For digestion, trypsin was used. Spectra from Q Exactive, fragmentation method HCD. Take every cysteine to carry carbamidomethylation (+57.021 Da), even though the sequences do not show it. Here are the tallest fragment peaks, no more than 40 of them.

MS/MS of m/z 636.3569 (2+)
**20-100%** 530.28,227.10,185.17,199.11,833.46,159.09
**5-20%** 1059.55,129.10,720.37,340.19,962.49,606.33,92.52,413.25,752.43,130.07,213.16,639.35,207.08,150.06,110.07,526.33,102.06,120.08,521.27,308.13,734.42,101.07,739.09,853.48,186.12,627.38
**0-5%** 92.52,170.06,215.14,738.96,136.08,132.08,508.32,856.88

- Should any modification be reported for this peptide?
  No.

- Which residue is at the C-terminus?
  M (methionine).

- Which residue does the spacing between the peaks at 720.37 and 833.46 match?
  Difference 113.09, in line with leucine or isoleucine (L/I) (residue mass 113.08).

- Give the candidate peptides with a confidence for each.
  1) VIPELNGKLTGM (90%)
2) VIPELNGKITGM (10%)

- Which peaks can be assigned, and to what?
  102.06 -> imm E, 150.06 -> y1+, 185.17 -> a2+, 186.12 -> GK internal, 199.11 -> PE-CO internal, 207.08 -> y2+, 213.16 -> b2+, 215.14 -> LT internal, 227.10 -> PE internal, 308.13 -> y3+, 340.19 -> IPE internal, 413.25 -> LNGK internal, 521.27 -> y10-H2O++, 530.28 -> y10++, 606.33 -> y6+, 639.35 -> PELNGK internal, 720.37 -> y7+, 833.46 -> y8+, 962.49 -> y9+, 1059.55 -> y10+

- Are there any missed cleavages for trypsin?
  1 in total, after K8.

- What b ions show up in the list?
  b2.

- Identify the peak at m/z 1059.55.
  The peak at m/z 1059.55 belongs to y10+, i.e. the last 10 residues (PELNGKLTGM), charge 1+.

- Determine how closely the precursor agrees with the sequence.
  The m/z calculates to 636.3550, so the error is +2.9 ppm.